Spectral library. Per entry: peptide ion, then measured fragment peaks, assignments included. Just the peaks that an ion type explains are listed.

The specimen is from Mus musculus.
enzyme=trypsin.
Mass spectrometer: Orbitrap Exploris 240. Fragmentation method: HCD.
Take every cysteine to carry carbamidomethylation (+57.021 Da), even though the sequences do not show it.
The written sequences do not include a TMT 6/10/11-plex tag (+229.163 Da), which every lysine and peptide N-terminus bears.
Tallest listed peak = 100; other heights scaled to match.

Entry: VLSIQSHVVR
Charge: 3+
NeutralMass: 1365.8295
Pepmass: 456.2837
moz: [110.07,112.09,158.09,171.15,173.13,175.12,197.10,199.14,201.12,207.09,209.14,225.10,230.17,237.13,255.66,256.18,257.16,274.19,290.17,299.18,301.24,324.17,329.24,335.15,336.20,353.16,354.20,354.69,356.23,373.26,414.33,423.24,442.32,450.28,450.61,452.23,488.79,493.29,497.80,501.36,510.31,511.34,529.35,579.34,580.32,597.35,614.44,624.43,642.44,707.40,708.38,725.40,742.51,770.50,829.53,838.49,839.51,840.51,857.53,908.50,925.52,1038.61]
i: [37,2,2,2,3,26,3,2,1,1,5,12,11,4,14,1,3,12,2,6,7,8,20,2,1,2,5,5,3,29,3,3,32,2,3,2,1,4,1,10,23,22,100,4,1,48,8,8,20,5,18,26,2,10,2,1,2,1,5,1,4,3]
ion: ["immonium H","immonium R-17","y1-17","internal-VV-28","internal-LS-28","y1","internal-SH-28","internal-VV","internal-LS","internal-SH-18","internal-HV-28","internal-SH","whole tag","internal-HV","y4^2","y2-18","y2-17","y2","y5-18^2","y5^2","a1","internal-SHV","b1","internal-QSH-18","internal-HVV","internal-QSH","y6-18^2","y6-17^2","y3-17","y3","a2","internal-SHVV","b2","precursor-18^3","precursor-17^3","internal-QSHV","b7-18^2","y4-17","b7^2","a3","y4","b3-18","b3","y5-18","y5-17","y5","a4","b4-18","b4","y6-18","y6-17","y6","a5","b5","a6","y7","b6-18","b6-17","b6","y8-17","y8","y9"]
P(correct): 99%

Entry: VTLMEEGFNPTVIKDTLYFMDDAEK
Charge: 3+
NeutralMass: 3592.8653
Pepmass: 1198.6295
moz: [120.08,230.17,301.24,329.24,376.27,402.29,412.28,430.29,473.29,505.32,515.37,525.36,543.37,576.35,586.38,646.41,674.41,687.42,691.38,775.46,803.45,806.41,883.54,904.50,932.49,937.45,967.50,989.52,1009.57,1024.04,1058.58,1067.08,1073.58,1074.08,1084.52,1108.59,1117.61,1136.59,1165.15,1172.63,1192.62,1192.96,1222.63,1229.66,1233.60,1247.58,1250.63,1255.68,1329.22,1329.72,1331.69,1360.66,1396.22,1448.73,1452.25,1460.74,1461.71,1509.76,1526.26,1526.76,1530.78,1547.80,1576.74,1633.32,1633.83,1660.88,1934.00,2047.08]
i: [15,100,24,46,41,3,4,37,4,13,9,5,35,60,4,3,35,3,38,7,34,15,8,6,34,15,10,32,10,10,4,24,3,4,23,9,8,22,2,23,4,10,6,6,3,26,42,7,3,6,10,10,4,7,6,4,23,4,3,7,3,5,15,2,6,4,6,3]
ion: ["immonium F","whole tag","a1","b1","y1","a2","b2-18","b2","internal-KD","y2","a3","b3-18","b3","y3","internal-IKD","a4","b4","internal-IKDT","y4","a5","b5","y5","internal-PTVIKD","a6","b6","y6","y12^2","b7","b14^2","y13^2","b15-17^2","b15^2","y14^2","y14^2 isotope","y7","a8","b16^2","b8","b17-18^2","y16^2","precursor-18^3","precursor-17^3","a9","y17^2","b9-17","y8","b9","b18^2","b19^2","b19^2 isotope","y19^2","y9","y20^2","b11","b21^2","y21^2","y10","b22^2","y22^2","y22^2 isotope","b12-17","b12","y11","y24^2","y24^2 isotope","b13","y12","y13"]
P(correct): 99%

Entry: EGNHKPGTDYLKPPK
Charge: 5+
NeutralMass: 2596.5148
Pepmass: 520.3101
moz: [110.07,136.08,155.08,230.17,237.17,256.13,285.69,325.66,334.17,342.20,359.21,371.16,376.28,393.56,416.23,455.32,464.32,465.59,471.35,473.33,502.28,504.29,512.80,525.32,530.28,534.22,552.37,570.38,602.40,634.41,639.34,644.40,659.91,667.34,676.72,677.05,697.87,710.44,729.94,738.94,749.44,778.47,779.41,779.91,787.47,835.95,927.64]
i: [50,4,5,100,2,3,7,3,15,8,2,8,20,1,3,1,15,5,3,19,8,4,44,1,50,2,2,45,15,4,2,4,5,6,2,3,6,3,1,10,3,3,2,2,18,1,3]
ion: ["immonium H","immonium Y","internal-PG","whole tag","y2^2","internal-PGT","y3^2","b4-17^2","b4^2","b5^3","b1","internal-PGTD","y1","b7^3","b2","y2-18","y4^2","b9^3","internal-LK","y2","a3","b5-17^2","b5^2","y10^3","b3","internal-PGTDY","y3-18","y3","y6^2","internal-YLK","a4","y11^3","y7^2","b4","b12^3","b12^3 isotope","b9^2","y8^2","y9-18^2","y9^2","internal-DYLK","y10-18^2","b10^2","b10^2 isotope","y10^2","b11^2","y4"]
P(correct): 99%

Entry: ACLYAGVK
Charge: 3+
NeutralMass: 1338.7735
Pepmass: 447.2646
moz: [133.04,136.08,230.17,301.21,376.28,433.24,461.24,475.34,532.36,546.33,574.32,603.40,709.39,737.38,808.42,865.44]
i: [3,100,45,8,95,9,63,12,41,24,53,30,6,15,4,5]
ion: ["immonium C(cam)","immonium Y","whole tag","b1","y1","a2","b2","y2","y3","a3","b3","y4","a4","b4","b5","b6"]
P(correct): 99%

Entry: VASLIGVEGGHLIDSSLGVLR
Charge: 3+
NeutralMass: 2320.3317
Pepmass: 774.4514
moz: [110.07,157.10,158.09,167.09,175.12,195.09,223.16,229.12,230.17,251.15,252.11,271.18,288.20,301.24,308.17,329.24,365.19,381.15,400.28,427.27,444.29,469.30,487.31,557.38,572.40,582.38,600.39,605.35,616.35,625.36,644.41,662.37,681.90,685.48,713.43,713.47,731.44,738.44,768.45,770.50,795.96,829.44,841.57,846.47,869.56,873.98,941.54,959.55,970.61,998.61,1054.63,1055.63,1072.63,1084.65,1094.64,1095.64,1112.65,1209.69,1266.72,1323.74,1434.77,1452.78,1608.87,1721.96]
i: [100,3,3,8,19,4,6,2,16,8,7,4,3,6,3,9,3,3,8,2,4,2,20,4,7,5,40,5,4,23,6,2,7,2,2,27,42,3,2,53,4,2,4,40,21,2,2,64,2,14,2,13,45,2,1,1,40,5,4,11,2,8,6,2]
ion: ["immonium H","internal-GV","y1-17","internal-GH-28","y1","internal-GH","internal-HL-28","internal-VE","whole tag","internal-HL","internal-GGH","y2-17","y2","a1","internal-GHL","b1","internal-GGHL","internal-EGGH","b2","y4-17","y4","b3-18","b3","y5","a4","b4-18","b4","y11^2","b11-18^2","b11^2","y6","y13^2","b12^2","a5","y7-18","b5","y7","b13^2","precursor-18^3","b6","b14^2","y8-17","a7","y8","b7","b16-18^2","y9-18","y9","a8","b8","y10-18","b9","y10","a10","b10-18","b10-18 isotope","b10","y11","y12","y13","y14-18","y14","y16","y17"]
P(correct): 99%